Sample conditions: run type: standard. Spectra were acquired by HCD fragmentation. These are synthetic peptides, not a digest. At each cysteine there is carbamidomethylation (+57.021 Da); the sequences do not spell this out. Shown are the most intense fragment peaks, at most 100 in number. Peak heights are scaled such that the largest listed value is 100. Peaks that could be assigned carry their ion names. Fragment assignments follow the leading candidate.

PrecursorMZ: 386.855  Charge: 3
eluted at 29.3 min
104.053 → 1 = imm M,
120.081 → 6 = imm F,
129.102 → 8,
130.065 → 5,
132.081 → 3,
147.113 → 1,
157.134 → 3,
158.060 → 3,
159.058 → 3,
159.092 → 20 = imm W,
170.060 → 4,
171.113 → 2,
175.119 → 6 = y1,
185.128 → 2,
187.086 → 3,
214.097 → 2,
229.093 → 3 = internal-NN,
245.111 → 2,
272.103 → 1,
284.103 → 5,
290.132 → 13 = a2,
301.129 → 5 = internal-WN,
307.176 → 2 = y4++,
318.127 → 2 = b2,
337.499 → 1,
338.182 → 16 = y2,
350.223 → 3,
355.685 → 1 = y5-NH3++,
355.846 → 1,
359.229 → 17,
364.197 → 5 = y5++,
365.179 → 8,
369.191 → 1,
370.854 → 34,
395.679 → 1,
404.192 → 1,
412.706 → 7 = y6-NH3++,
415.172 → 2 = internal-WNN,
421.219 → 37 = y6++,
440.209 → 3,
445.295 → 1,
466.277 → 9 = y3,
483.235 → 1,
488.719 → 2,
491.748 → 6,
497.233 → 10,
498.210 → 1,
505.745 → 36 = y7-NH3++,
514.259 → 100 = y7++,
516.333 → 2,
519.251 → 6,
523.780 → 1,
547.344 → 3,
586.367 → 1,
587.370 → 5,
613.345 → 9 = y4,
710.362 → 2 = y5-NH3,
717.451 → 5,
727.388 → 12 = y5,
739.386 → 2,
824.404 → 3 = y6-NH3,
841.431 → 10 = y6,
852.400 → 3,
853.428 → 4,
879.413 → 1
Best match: MWNNFKYR (confidence 99%)
Modified residues: none; Elemental formula: C54H75N15O12S; Cleavages seen: 7 of 7; Neutral mass: 1157.543 Da; Order not fixed by the main ion series: none